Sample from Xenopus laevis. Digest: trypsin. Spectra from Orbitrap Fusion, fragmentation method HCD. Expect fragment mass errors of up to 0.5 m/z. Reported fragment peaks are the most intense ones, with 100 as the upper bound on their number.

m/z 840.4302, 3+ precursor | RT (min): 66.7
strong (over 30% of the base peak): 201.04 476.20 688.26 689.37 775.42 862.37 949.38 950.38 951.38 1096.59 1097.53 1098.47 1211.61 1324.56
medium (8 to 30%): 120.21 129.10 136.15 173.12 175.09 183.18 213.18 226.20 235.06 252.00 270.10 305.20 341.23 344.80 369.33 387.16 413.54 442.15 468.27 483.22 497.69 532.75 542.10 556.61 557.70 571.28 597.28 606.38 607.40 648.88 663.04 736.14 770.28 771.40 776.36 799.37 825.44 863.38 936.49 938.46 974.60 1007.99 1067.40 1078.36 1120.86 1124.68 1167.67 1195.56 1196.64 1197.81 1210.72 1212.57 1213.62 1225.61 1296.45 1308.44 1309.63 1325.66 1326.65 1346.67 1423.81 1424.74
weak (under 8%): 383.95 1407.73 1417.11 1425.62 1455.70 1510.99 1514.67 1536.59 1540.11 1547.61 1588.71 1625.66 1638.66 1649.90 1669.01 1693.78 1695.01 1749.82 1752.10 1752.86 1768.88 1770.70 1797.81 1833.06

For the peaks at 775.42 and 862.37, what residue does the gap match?
The gap equals 86.95 and corresponds to serine (S), which has a residue mass of 87.03.

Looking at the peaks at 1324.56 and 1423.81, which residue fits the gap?
The separation is 99.25, consistent with valine (V) at residue mass 99.07.

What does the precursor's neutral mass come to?
First m/z − 1.00728, then × 3: 2518.269 Da.

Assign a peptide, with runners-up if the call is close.
VTSVVFHPSQELVFSSSPDSTIR
Match confidence: 99%

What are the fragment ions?
* 175.09 = y_1+ +R
* 476.20 = y_4+ +STI
* 688.26 = y_6+ +PD
* 344.80 = y_6++
* 775.42 = y_7+ +S
* 862.37 = y_8+ +S
* 949.38 = y_9+ +S
* 1096.59 = y_10+ +F
* 1195.56 = y_11+ +V
* 1749.82 = y_16+
* 1067.40 = y_19++ +VFH
* 1210.72 = y_22++ +TSV
* 201.04 = b_2+ +VT
* 387.16 = b_4+ +SV
* 770.28 = b_7+ +VFH
* 1211.61 = b_11+
* 606.38 = b_11++
* 1324.56 = b_12+ +L
* 663.04 = b_12++
* 1423.81 = b_13+ +V
* 1078.36 = y_10-H2O+
* 1547.61 = y_14-H2O+
* 468.27 = b_5-H2O+
* 936.49 = b_9-H2O+
* 597.28 = b_11-H2O++
* 173.12 = a_2+
* 270.10 = b_3-H2O+ or y_2-H2O+
* 776.36 = y_7+ iso1
* 863.38 = y_8+ iso1
* 1097.53 = y_10+ iso1
* 1196.64 = y_11+ iso1
* 1212.57 = b_11+ iso1
* 1325.66 = b_12+ iso1

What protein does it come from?
Pre-mRNA-processing factor 19 (prpf19.L, A0A8J0U7D6), residues 267 to 289; the same sequence is also encoded elsewhere (other genes: 2).

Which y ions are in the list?
y1, y4, y6, y7, y8, y9, y10, y11, y16, y19 and y22.

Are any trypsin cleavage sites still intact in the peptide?
The peptide contains none.